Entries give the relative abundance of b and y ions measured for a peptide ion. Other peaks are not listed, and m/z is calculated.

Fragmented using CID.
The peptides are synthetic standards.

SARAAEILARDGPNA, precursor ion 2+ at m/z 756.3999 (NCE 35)
[
301.151 | 14 y_3
315.178 | 31 b_3
350.193 | 5 b_7²⁺
350.672 | 5 y_7²⁺
358.172 | 15 y_4
386.215 | 57 b_4
407.214 | 4 y_8²⁺
442.253 | 12 b_9²⁺
457.252 | 36 b_5
473.199 | 9 y_5
520.304 | 43 b_10²⁺
528.278 | 9 y_10²⁺
577.817 | 999 b_11²⁺
586.294 | 115 b_6
599.315 | 8 y_12²⁺
606.328 | 17 b_12²⁺
629.300 | 49 y_6
654.855 | 52 b_13²⁺
677.365 | 41 y_13²⁺
699.378 | 84 b_7
700.337 | 95 y_7
711.876 | 377 b_14²⁺
812.462 | 63 b_8
813.421 | 70 y_8
883.500 | 48 b_9
926.505 | 125 y_9
1039.601 | 7 b_10
1055.548 | 34 y_10
1126.585 | 32 y_11
1154.628 | 5 b_11
1197.622 | 87 y_12
1211.649 | 2 b_12
1308.702 | 4 b_13
]

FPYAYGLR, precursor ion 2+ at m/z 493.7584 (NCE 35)
[
175.119 | 20 y_1
245.128 | 106 b_2
254.648 | 4 y_4²⁺
288.203 | 12 y_2
290.166 | 1 y_5²⁺
345.224 | 102 y_3
371.698 | 99 y_6²⁺
408.192 | 72 b_3
420.224 | 999 y_7²⁺
479.229 | 77 b_4
508.288 | 301 y_4
579.325 | 280 y_5
642.292 | 30 b_5
699.314 | 5 b_6
742.388 | 552 y_6
812.398 | 14 b_7
839.441 | 73 y_7
]

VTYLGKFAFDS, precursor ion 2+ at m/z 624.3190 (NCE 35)
[
201.123 | 98 b_2
221.077 | 120 y_2
364.187 | 151 b_3
368.145 | 143 y_3
405.231 | 2 b_7²⁺
439.182 | 24 y_4
440.750 | 14 b_8²⁺
477.271 | 464 b_4
514.284 | 30 b_9²⁺
524.261 | 457 y_9²⁺
534.292 | 60 b_5
571.798 | 990 b_10²⁺
574.785 | 45 y_10²⁺
586.251 | 84 y_5
662.387 | 72 b_6
714.346 | 77 y_6
771.367 | 999 y_7
809.456 | 77 b_7
880.493 | 376 b_8
884.451 | 280 y_8
1027.561 | 392 b_9
1047.515 | 421 y_9
1142.588 | 32 b_10
1148.562 | 23 y_10
]

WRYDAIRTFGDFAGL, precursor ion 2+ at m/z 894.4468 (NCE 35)
[
260.160 | 1 y_3
343.188 | 39 b_2
407.229 | 4 y_4
481.254 | 17 b_7²⁺
492.251 | 5 y_9²⁺
506.251 | 16 b_3
522.256 | 5 y_5
531.778 | 5 b_8²⁺
579.277 | 5 y_6
584.311 | 2 y_11²⁺
605.312 | 15 b_9²⁺
621.278 | 437 b_4
633.823 | 27 b_10²⁺
641.825 | 2 y_12²⁺
691.336 | 999 b_11²⁺
692.315 | 413 b_5
723.357 | 5 y_13²⁺
726.346 | 11 y_7
764.870 | 40 b_12²⁺
800.389 | 54 b_13²⁺
801.407 | 25 y_14²⁺
805.399 | 59 b_6
827.393 | 17 y_8
828.900 | 67 b_14²⁺
961.500 | 27 b_7
983.495 | 36 y_9
1062.548 | 4 b_8
1096.579 | 32 y_10
1167.616 | 443 y_11
1209.616 | 4 b_9
1266.638 | 5 b_10
1282.643 | 30 y_12
1381.665 | 5 b_11
1445.706 | 79 y_13
1528.733 | 1 b_12
1656.792 | 1 b_14
]

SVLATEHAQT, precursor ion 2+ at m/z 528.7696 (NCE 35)
[
187.108 | 177 b_2
248.124 | 30 y_2
300.192 | 145 b_3
319.161 | 12 y_3
369.693 | 1 b_7²⁺
371.229 | 118 b_4
379.177 | 1 y_7²⁺
405.211 | 20 b_8²⁺
435.719 | 513 y_8²⁺
456.220 | 35 y_4
469.241 | 999 b_9²⁺
472.277 | 59 b_5
485.254 | 5 y_9²⁺
585.263 | 88 y_5
601.319 | 11 b_6
686.310 | 244 y_6
738.378 | 42 b_7
757.348 | 313 y_7
809.415 | 131 b_8
870.432 | 471 y_8
937.474 | 408 b_9
]

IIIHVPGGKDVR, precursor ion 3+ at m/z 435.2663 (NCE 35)
[
175.119 | 26 y_1
195.111 | 5 y_3²⁺
227.175 | 200 b_2
239.163 | 6 b_4²⁺
259.158 | 6 y_4²⁺
274.187 | 454 y_2
287.669 | 15 y_5²⁺
288.697 | 5 b_5²⁺
316.180 | 4 y_6²⁺
337.223 | 16 b_6²⁺
340.259 | 21 b_3
364.706 | 55 y_7²⁺
365.734 | 25 b_7²⁺
389.214 | 19 y_3
394.245 | 4 b_8²⁺
414.240 | 90 y_8²⁺
458.292 | 18 b_9²⁺
477.318 | 37 b_4
482.770 | 230 y_9²⁺
515.806 | 500 b_10²⁺
539.312 | 999 y_10²⁺
565.340 | 8 b_11²⁺
574.331 | 3 y_5
576.387 | 21 b_5
595.854 | 122 y_11²⁺
631.352 | 11 y_6
673.440 | 31 b_6
728.405 | 168 y_7
730.461 | 11 b_7
787.482 | 7 b_8
827.473 | 29 y_8
915.577 | 3 b_9
]

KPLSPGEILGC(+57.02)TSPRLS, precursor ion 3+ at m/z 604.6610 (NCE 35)
[
170.123 | 1 b_3²⁺
188.121 | 3 y_3²⁺
219.134 | 35 y_2
226.155 | 15 b_2
236.648 | 37 y_4²⁺
262.166 | 20 b_5²⁺
280.164 | 27 y_5²⁺
330.687 | 46 y_6²⁺
339.239 | 60 b_3
355.198 | 32 b_7²⁺
375.235 | 71 y_3
410.703 | 326 y_7²⁺
411.740 | 277 b_8²⁺
426.271 | 307 b_4
439.213 | 267 y_8²⁺
468.282 | 612 b_9²⁺
472.288 | 999 y_4
495.755 | 394 y_9²⁺
496.792 | 333 b_10²⁺
523.324 | 35 b_5
559.320 | 780 y_5
576.808 | 472 b_11²⁺
580.345 | 98 b_6
616.819 | 58 y_11²⁺
627.332 | 473 b_12²⁺
645.330 | 16 y_12²⁺
660.367 | 621 y_6
670.848 | 751 b_13²⁺
693.856 | 97 y_13²⁺
709.388 | 163 b_7
719.374 | 84 b_14²⁺
737.372 | 120 y_14²⁺
793.914 | 98 y_15²⁺
797.424 | 379 b_15²⁺
820.398 | 420 y_7
822.472 | 559 b_8
842.440 | 181 y_16²⁺
853.967 | 481 b_16²⁺
877.420 | 889 y_8
935.556 | 341 b_9
990.504 | 103 y_9
992.578 | 190 b_10
1103.588 | 9 y_10
1152.608 | 31 b_11
1253.656 | 7 b_12
1289.652 | 1 y_12
1340.688 | 7 b_13
1437.741 | 1 b_14
]

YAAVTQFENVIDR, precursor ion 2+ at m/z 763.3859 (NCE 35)
[
235.108 | 95 b_2
290.146 | 108 y_2
306.145 | 194 b_3
373.196 | 2 y_6²⁺
403.230 | 183 y_3
405.213 | 155 b_4
502.298 | 83 y_4
506.261 | 75 b_5
510.759 | 8 y_8²⁺
561.283 | 77 y_9²⁺
610.817 | 53 y_10²⁺
616.341 | 325 y_5
634.320 | 123 b_6
646.336 | 229 y_11²⁺
681.854 | 28 y_12²⁺
745.384 | 336 y_6
781.388 | 84 b_7
892.452 | 549 y_7
910.430 | 103 b_8
1020.511 | 351 y_8
1024.473 | 36 b_9
1121.559 | 999 y_9
1123.542 | 185 b_10
1220.627 | 170 y_10
1236.626 | 119 b_11
1291.664 | 68 y_11
1351.653 | 54 b_12
]

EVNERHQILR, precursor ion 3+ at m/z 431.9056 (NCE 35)
[
144.605 | 1 y_2²⁺
175.119 | 63 y_1
201.147 | 117 y_3²⁺
229.118 | 44 b_2
265.176 | 43 y_4²⁺
288.203 | 78 y_2
314.656 | 4 b_5²⁺
333.706 | 57 y_5²⁺
343.161 | 5 b_3
383.186 | 70 b_6²⁺
401.287 | 205 y_3
411.756 | 405 y_6²⁺
447.215 | 41 b_7²⁺
472.204 | 16 b_4
476.278 | 132 y_7²⁺
503.757 | 17 b_8²⁺
529.346 | 227 y_4
533.299 | 999 y_8²⁺
560.299 | 25 b_9²⁺
582.833 | 28 y_9²⁺
628.305 | 8 b_5
666.405 | 22 y_5
765.364 | 20 b_6
893.422 | 1 b_7
951.548 | 1 y_7
]